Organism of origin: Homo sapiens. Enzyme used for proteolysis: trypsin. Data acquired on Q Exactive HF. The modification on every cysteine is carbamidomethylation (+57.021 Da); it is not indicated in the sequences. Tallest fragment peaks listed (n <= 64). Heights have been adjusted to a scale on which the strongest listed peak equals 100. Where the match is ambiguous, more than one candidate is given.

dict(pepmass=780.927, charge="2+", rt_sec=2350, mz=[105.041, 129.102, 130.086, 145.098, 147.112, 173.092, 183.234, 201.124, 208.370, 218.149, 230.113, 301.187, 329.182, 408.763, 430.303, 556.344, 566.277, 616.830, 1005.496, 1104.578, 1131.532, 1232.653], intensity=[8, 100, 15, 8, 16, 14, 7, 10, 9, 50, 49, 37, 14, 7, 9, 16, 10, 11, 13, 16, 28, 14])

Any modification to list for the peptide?
No, there is none to report.

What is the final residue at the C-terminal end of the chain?
Lysine, K.

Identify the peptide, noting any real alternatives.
{"TAGVKVETTEDLVAK": "high"}

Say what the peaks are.
129.102 y1-H2O | 218.149 y2 | 230.113 b3 | 301.187 a4 | 1131.532 b11 | 556.344 b6 | 147.112 y1 | 1104.578 y10 | 130.086 y1-NH3 | 329.182 b4 | 1232.653 y11 | 173.092 b2 | 1005.496 y9 | 616.830 y11++ | 566.277 b11++ | 201.124 y2-NH3 | 430.303 y4 | 145.098 a2